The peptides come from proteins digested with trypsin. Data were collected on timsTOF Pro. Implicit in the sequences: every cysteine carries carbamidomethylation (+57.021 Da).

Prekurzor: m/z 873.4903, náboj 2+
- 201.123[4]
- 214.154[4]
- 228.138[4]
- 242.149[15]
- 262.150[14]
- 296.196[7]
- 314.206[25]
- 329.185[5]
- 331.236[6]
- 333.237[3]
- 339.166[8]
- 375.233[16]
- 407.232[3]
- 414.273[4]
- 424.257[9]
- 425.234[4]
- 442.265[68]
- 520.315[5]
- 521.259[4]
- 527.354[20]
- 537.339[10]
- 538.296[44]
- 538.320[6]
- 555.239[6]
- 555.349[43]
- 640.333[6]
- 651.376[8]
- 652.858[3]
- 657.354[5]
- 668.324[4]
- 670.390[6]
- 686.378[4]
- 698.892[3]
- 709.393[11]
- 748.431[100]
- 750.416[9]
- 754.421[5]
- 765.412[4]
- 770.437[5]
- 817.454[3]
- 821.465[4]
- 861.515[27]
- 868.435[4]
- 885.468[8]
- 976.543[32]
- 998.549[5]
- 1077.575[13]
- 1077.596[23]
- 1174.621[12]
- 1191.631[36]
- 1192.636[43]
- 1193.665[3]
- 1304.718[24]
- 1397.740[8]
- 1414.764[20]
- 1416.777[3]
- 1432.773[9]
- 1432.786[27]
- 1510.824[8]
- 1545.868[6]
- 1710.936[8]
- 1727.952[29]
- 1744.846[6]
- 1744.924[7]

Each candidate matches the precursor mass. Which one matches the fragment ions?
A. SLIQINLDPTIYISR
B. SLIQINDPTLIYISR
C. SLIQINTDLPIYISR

C (SLIQINTDLPIYISR).

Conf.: secure, 99%
Fragment annotation: y2 (262.150), y3 (375.233), y4 (538.296), y5 (651.376), y6 (748.431), y7 (861.515), y8 (976.543), y9 (1077.596), y10 (1191.631), y11 (1304.718), y11 2+ (652.858), y12 (1432.786), y13 (1545.868), b2 (201.123), b3 (314.206), b4 (442.265), b5 (555.349), b7 (770.437), b8 (885.468), b9 (998.549), y10-NH3 (1174.621), y12-H2O (1414.764), y14-NH3 2+ (821.465), b3-H2O (296.196), b4-H2O (424.257), b4-NH3 (425.234), b5-H2O (537.339), b5-NH3 (538.320), b8-NH3 (868.435), a4 (414.273), a5 (527.354), int. IQ-CO (214.154), int. IQ (242.149), y10 13C (1192.636)